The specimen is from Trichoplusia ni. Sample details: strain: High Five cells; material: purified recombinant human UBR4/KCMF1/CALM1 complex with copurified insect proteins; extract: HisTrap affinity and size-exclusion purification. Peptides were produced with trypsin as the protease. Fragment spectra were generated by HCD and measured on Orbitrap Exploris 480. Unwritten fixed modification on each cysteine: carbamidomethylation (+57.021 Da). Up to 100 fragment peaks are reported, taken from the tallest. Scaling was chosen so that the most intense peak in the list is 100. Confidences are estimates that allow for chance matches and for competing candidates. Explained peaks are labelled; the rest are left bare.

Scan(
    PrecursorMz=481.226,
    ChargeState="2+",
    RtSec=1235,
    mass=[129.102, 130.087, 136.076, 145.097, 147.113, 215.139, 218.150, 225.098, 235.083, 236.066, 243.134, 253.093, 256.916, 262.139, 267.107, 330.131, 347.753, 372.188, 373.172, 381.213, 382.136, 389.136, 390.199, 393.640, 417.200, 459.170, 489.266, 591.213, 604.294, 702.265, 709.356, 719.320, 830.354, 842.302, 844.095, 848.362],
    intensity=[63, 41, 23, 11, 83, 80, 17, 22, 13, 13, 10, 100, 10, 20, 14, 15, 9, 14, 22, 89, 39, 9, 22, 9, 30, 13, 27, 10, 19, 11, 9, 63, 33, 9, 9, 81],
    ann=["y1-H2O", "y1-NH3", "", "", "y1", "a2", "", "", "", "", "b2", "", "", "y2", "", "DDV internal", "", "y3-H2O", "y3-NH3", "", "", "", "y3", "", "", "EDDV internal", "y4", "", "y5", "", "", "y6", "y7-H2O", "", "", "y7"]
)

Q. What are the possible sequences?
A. IEDDVQDK - 0.99

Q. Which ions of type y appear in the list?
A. y1, y2, y3, y4, y5, y6 and y7.

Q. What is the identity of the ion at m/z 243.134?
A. The ion b2 accounts for m/z 243.134: the first 2 residues (IE), charge 1+.